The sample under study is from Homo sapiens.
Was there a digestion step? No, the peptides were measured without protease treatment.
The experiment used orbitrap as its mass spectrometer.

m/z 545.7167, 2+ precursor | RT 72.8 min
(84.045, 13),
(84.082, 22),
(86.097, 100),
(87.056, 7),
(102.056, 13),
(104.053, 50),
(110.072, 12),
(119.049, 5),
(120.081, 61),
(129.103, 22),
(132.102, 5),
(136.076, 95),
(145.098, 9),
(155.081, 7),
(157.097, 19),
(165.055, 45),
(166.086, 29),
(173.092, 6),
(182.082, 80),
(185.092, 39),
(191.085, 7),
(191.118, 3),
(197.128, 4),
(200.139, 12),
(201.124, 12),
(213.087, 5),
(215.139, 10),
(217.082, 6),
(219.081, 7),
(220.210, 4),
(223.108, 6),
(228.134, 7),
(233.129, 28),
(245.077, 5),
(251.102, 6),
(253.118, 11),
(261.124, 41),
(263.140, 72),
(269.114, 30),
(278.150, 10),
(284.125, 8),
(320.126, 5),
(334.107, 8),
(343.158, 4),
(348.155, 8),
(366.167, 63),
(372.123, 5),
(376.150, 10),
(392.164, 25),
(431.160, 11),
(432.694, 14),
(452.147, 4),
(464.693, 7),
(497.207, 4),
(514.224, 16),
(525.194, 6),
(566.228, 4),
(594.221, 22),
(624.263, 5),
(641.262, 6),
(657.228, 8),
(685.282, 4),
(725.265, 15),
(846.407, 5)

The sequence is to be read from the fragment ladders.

Since the precursor at m/z 545.7167 has charge 2+, its neutral mass is 1089.419 Da.

y series read C-terminus first; origin at water plus a proton (19.018):
y1 182.082: +163.064 = Y
y2 269.114: +87.032 = S
y3 366.167: +97.053 = P
y4 497.207: +131.040 = M
Gap from the last y ion to MH+: 593.22 = unidentified residues

b series | from N-terminus | start H+ (1.007):
b2 219.081: +218.074 = a gap, perhaps A + M(+15.99), or M + S
b3 334.107: +115.026 = D
b4 431.160: +97.053 = P
b5 594.221: +163.061 = Y
b6 725.265: +131.044 = M
From the last b ion to the whole peptide (MH+, less water): 347.15 = unidentified residues

Result: <218.074>DPYMPSY, incomplete where a mass is shown.

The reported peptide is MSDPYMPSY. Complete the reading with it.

MS weighs 218.073, for the gap of 218.074.
Calculated mass 1089.415 Da; observed 1089.419 Da.

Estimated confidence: 0.99
Peak annotations: Imm-Y = 136.08 | y1 = 182.08 | y3 = 366.17 | Imm-M = 104.05 | y2 = 269.11 | int(PYM) = 392.16 | b5 = 594.22 | b6 = 725.27 | b4 = 431.16 | int(DPY) = 376.15 | b3 = 334.11 | y3-H2O = 348.16 | b2 = 219.08 | a2 = 191.09 | y2-H2O = 251.10 | a5 = 566.23 | y4 = 497.21